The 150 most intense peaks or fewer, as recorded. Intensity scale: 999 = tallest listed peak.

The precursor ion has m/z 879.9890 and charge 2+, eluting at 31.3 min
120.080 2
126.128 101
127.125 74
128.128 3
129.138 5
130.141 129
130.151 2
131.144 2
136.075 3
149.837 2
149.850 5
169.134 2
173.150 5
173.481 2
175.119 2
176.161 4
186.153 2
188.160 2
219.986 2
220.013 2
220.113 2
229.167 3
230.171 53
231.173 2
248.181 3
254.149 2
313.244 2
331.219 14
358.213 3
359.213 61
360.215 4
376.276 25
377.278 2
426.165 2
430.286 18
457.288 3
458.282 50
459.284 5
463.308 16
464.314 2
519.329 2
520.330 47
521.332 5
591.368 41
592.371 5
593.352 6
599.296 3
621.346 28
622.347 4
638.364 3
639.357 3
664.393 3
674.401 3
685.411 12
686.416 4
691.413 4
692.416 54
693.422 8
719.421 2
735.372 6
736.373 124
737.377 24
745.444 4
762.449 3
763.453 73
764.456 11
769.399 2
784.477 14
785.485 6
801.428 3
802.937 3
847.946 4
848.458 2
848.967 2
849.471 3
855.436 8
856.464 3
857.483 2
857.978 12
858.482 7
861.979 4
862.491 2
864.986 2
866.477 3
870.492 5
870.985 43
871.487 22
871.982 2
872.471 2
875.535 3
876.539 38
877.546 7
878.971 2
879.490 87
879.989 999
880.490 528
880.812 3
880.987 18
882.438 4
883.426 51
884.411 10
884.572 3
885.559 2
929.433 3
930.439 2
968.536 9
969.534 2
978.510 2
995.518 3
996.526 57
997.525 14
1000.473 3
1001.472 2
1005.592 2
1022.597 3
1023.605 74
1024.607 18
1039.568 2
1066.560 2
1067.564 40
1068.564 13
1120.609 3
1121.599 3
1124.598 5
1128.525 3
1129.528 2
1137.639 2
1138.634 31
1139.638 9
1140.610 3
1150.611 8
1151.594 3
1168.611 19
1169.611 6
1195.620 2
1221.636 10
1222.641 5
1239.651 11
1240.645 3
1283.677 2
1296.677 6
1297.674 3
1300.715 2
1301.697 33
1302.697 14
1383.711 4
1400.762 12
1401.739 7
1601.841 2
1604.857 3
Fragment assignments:
* 376.276 = y1+
* 463.308 = y2+
* 520.330 = y3+
* 591.368 = y4+
* 692.416 = y5+
* 763.453 = y6+
* 876.539 = y7+
* 1023.605 = y8+
* 1138.634 = y9+
* 1301.697 = y10+
* 1400.762 = y11+
* 359.213 = b1+
* 458.282 = b2+
* 621.346 = b3+
* 736.373 = b4+
* 996.526 = b6+
* 1067.564 = b7+
* 1168.611 = b8+
* 1239.651 = b9+
* 1296.677 = b10+
* 1383.711 = b11+
* 674.401 = y5-H2O+
* 745.444 = y6-H2O+
* 1005.592 = y8-H2O+
* 1121.599 = y9-NH3+
* 1283.677 = y10-H2O+
* 978.510 = b6-H2O+
* 1150.611 = b8-H2O+
* 1221.636 = b9-H2O+
* 331.219 = a1+
* 430.286 = a2+
* 593.352 = a3+
* 968.536 = a6+
* 1039.568 = a7+
* 1140.610 = a8+
* 870.985 = prec-H2O++
* 879.989 = prec++
* 426.165 = internal YDF
* 120.080 = F immonium
* 136.075 = Y immonium
* 230.171 = whole tag
* 126.128 = reporter
* 127.125 = reporter
* 128.128 = reporter
* 129.138 = reporter
* 130.141 = reporter
* 131.144 = reporter
* 231.173 = whole tag iso1
* 360.215 = b1+ iso1
* 377.278 = y1+ iso1
* 459.284 = b2+ iso1
* 464.314 = y2+ iso1
* 521.332 = y3+ iso1
* 592.371 = y4+ iso1
* 622.347 = b3+ iso1
* 693.422 = y5+ iso1
* 737.377 = b4+ iso1
* 764.456 = y6+ iso1
* 871.487 = prec-H2O++ iso1
* 871.982 = prec-H2O++ iso2
* 877.546 = y7+ iso1
* 880.490 = prec++ iso1
* 880.987 = prec++ iso2
* 969.534 = a6+ iso1
* 997.525 = b6+ iso1
* 1024.607 = y8+ iso1
* 1068.564 = b7+ iso1
* 1139.638 = y9+ iso1
* 1169.611 = b8+ iso1
* 1222.641 = b9-H2O+ iso1
* 1240.645 = b9+ iso1
* 1297.674 = b10+ iso1
* 1302.697 = y10+ iso1
Suggested sequence: [+229.1629]-EVYDFLATAGSK[+229.1629] (confidence 0.99)
PTMs: a TMT 6/10/11-plex tag on the N-terminus and a TMT 6/10/11-plex tag on K12 | Elemental formula: C75[13C]8H129N15[15N]2O24 | Monoisotopic mass: 1757.9605 Da | Precursor mass error: +1.6 ppm | Intensity explained: 89% | Bonds covered: 11 of 11 | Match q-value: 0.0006 | Protein match: Aconitate hydratase, mitochondrial (CHLRE_01g042750v5, A0A2K3E7I5) | Location: 190-201 | Precursor neutral mass: 1757.963 Da | Order not fixed by the main ion series: none

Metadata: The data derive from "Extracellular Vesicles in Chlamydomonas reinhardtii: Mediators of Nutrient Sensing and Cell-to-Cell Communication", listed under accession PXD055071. Biological source: Chlamydomonas reinhardtii. Conditions of this sample: material: extracellular vesicles from culture medium. Digestion was done with trypsin. Run on Orbitrap Fusion, fragmented with HCD.